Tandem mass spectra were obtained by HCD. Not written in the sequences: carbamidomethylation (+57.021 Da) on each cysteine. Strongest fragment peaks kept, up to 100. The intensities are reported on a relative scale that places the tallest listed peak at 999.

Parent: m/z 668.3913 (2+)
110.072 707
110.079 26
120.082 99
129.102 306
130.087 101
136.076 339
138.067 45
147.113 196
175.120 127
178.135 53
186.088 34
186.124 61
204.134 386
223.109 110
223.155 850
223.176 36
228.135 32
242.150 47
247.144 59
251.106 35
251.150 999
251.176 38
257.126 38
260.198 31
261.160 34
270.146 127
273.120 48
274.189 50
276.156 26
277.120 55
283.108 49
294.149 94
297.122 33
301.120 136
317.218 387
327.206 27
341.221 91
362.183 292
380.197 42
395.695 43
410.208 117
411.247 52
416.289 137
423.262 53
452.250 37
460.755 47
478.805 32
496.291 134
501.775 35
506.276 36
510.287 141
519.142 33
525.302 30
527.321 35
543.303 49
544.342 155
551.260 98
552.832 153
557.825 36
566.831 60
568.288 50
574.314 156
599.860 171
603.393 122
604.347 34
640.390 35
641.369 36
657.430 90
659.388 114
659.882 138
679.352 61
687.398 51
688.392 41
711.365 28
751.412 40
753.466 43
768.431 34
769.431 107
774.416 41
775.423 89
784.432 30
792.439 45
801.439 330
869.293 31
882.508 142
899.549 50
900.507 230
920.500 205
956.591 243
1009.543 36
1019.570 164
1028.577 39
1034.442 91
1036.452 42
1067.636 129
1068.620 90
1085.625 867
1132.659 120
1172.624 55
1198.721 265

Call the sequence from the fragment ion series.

Precursor (2+) at m/z 668.3913: neutral mass 1334.768 Da.

y series | from C-terminus | start H2O + H+ (19.018):
y1 147.113: +128.095 = K
y2 204.134: +57.021 = G
y3 317.218: +113.084 = L/I
y4 416.289: +99.071 = V
y5 544.342: +128.053 = Q
y6 657.430: +113.088 = L/I
y ion 956.591: +299.161 = a mass that would fit L/I + W
y ion 1085.625: +129.034 = E
y ion 1198.721: +113.096 = L/I
How far from the last y ion to MH+? 137.05 = H

The b series goes from the N-terminus, and its starting value is a proton (1.007):
b2 251.150: +250.143 = a mass that would fit H + L/I
b3 380.197: +129.047 = E
b5 551.260: +171.063 = a mass that would fit G + N
b6 679.352: +128.092 = K
b7 792.439: +113.087 = L/I
b8 920.500: +128.061 = Q
b9 1019.570: +99.070 = V
b10 1132.659: +113.089 = L/I
From the final b ion to the whole peptide (MH+ minus water): 185.11 = a mass that would fit G + K

Result: HLE<gap 171.063>KLQVLGK, incomplete where a mass is shown. L is written for L/I.

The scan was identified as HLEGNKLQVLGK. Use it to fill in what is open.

171.063 Da is GN, whose residues add up to 171.064.
Its calculated mass is 1334.767 Da, and the precursor gives 1334.768.

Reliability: 99%
Fragment matches: b2 (251.15), y10 (1085.63), a2 (223.16), imm H (110.07), y3 (317.22), y2 (204.13), y1-H2O (129.10), b3-H2O (362.18), y11 (1198.72), y9 (956.59), b8 (920.50), y1 (147.11), y11++ (599.86), b9 (1019.57), y5 (544.34), b9++ (510.29), prec-NH3++ (659.88), y4 (416.29), y10-H2O (1067.64), b10 (1132.66), prec-H2O++ (659.39), y1-NH3 (130.09), b5 (551.26), internal LQV (341.22), y6 (657.43), y10-NH3 (1068.62), b7-NH3 (775.42), y2-H2O (186.12), b6 (679.35), b10++ (566.83), b11-NH3 (1172.62), b8++ (460.76), internal LQ (242.15), b7 (792.44), b3 (380.20), b7-H2O (774.42), b10-H2O++ (557.83), y5-NH3 (527.32), b9-NH3++ (501.78), internal QV (228.14), y9++ (478.81)